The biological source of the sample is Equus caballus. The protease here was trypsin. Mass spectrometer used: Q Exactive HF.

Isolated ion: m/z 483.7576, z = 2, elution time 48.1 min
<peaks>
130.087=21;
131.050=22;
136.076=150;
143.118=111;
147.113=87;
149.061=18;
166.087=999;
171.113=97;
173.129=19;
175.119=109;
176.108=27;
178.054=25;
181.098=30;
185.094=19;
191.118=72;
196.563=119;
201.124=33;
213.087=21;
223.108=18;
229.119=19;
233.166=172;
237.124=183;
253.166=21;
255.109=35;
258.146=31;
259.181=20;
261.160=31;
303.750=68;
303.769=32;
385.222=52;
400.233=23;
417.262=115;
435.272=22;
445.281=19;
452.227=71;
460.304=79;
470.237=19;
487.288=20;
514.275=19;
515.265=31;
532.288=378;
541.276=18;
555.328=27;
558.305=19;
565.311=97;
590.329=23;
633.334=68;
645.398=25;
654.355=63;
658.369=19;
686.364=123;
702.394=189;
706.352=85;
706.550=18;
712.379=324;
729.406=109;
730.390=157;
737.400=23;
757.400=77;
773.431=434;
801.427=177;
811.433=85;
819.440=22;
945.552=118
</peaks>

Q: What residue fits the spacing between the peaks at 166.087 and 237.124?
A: That is a gap of 71.037, so it matches alanine (A) (residue mass 71.037).

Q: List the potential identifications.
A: FLRDPTAF (firm, 99%)

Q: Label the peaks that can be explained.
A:
y1 166.09
DP-CO internal 185.09
DP internal 213.09
a2 233.17
y2 237.12
b2 261.16
LRD internal 385.22
b3-NH3 400.23
b3 417.26
RDPT internal 470.24
b4-H2O 514.28
b4-NH3 515.27
b4 532.29
a6 702.39
y6 706.35
b6-H2O 712.38
b6 730.39
a7 773.43
b7 801.43
y7 819.44

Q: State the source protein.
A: Hyaluronan and proteoglycan link protein 1 (HAPLN1, Q28381), residues 63 to 70.